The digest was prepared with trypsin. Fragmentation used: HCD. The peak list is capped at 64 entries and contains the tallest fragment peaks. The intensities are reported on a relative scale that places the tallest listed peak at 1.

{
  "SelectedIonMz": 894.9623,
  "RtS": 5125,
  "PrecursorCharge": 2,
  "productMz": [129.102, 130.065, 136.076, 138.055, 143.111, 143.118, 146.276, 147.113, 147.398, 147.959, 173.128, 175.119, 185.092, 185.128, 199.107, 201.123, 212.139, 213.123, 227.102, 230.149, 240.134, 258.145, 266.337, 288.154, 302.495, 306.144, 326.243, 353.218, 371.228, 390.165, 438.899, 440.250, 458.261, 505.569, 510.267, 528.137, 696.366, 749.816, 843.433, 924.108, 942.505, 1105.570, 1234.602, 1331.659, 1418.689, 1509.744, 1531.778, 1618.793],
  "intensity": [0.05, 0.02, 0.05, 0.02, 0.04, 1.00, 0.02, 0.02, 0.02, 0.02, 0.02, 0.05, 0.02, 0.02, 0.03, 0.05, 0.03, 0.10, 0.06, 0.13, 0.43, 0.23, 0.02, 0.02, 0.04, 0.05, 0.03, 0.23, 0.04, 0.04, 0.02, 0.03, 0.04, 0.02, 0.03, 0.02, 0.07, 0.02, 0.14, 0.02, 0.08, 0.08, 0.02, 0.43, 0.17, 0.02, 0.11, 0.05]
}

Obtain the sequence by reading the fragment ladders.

Taking the precursor at m/z 894.9623 with its charge of 2+, we get a neutral mass of 1787.910 Da.

y-ion series, C-terminus onward, starting at 19.018 (water plus a proton):
y1 175.119: +156.101 = R
y 510.267: +335.148 = a gap, left open
y 696.366: +186.099 = a gap that fits W, or S + V (order open)
y 843.433: +147.067 = F
y 942.505: +99.072 = V
y 1105.570: +163.065 = Y
y 1234.602: +129.032 = E
y 1331.659: +97.057 = P
y 1418.689: +87.030 = S
y 1531.778: +113.089 = L/I
y 1618.793: +87.015 = S
Subtract the last y ion from the whole peptide (MH+): 170.12 = L/I with the terminal +57.02

b ladder as read from the N-terminus, with a proton (1.007) as the base:
b2 258.145: +257.138 = a gap that fits E + K, or R + T (order open)
b3 371.228: +113.083 = L/I
b4 458.261: +87.033 = S

Sequence with mass gaps: (+57.02)-LSLSPEYVF[186.099 Da][335.148 Da]R. Read L as L or I.

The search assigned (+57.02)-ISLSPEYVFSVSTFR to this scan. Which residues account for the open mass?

186.099 Da is SV, whose residues add up to 186.100.
335.148 Da is STF, whose residues add up to 335.148.
Its calculated mass is 1787.909 Da, and the precursor gives 1787.910.

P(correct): 0.85
Ion assignments: 136.076 (imm(Y)), 143.118 (a1), 173.128 (SL-28 internal), 175.119 (y1), 185.092 (SP internal), 199.107 (PE-28 internal), 201.123 (SL internal), 227.102 (PE internal), 230.149 (a2), 240.134 (b2-18), 258.145 (b2), 288.154 (SLS internal), 353.218 (b3-18), 371.228 (b3), 390.165 (PEY internal), 440.250 (b4-18), 458.261 (b4), 510.267 (y4), 696.366 (y6), 843.433 (y7), 942.505 (y8), 1105.570 (y9), 1234.602 (y10), 1331.659 (y11), 1418.689 (y12), 1531.778 (y13), 1618.793 (y14)